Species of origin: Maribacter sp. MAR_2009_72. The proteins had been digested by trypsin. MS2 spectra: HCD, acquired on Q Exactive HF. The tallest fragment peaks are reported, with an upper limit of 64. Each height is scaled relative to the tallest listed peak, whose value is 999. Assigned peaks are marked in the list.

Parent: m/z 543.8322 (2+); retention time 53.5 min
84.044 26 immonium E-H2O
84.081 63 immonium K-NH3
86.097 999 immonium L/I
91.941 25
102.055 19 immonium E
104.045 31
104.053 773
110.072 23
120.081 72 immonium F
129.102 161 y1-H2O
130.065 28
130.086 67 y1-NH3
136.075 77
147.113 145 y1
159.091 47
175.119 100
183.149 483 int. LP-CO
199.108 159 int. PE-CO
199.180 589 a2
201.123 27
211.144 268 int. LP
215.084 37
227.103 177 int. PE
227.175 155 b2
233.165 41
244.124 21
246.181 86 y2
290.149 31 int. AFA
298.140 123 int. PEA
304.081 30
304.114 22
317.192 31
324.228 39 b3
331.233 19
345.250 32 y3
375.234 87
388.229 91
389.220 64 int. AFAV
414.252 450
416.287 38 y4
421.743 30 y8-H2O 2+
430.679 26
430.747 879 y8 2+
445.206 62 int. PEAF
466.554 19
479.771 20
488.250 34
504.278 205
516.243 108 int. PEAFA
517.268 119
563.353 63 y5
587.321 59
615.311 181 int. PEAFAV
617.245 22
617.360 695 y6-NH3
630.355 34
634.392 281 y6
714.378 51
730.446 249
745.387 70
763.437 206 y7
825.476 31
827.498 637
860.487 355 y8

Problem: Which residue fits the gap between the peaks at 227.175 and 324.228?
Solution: Peak-to-peak difference 97.053; matches proline (P), residue mass 97.053.

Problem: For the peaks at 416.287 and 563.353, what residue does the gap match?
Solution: A gap of 147.066 fits phenylalanine (F), residue mass 147.068.

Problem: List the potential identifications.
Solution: ILPEAFAVVK
Match probability: 99%
Looks chimeric with: YKYNWMDIEAAAR (3+, m/z 544.26): y1 175.119, y3 317.192, y4 388.229, y6 630.355, y7 745.387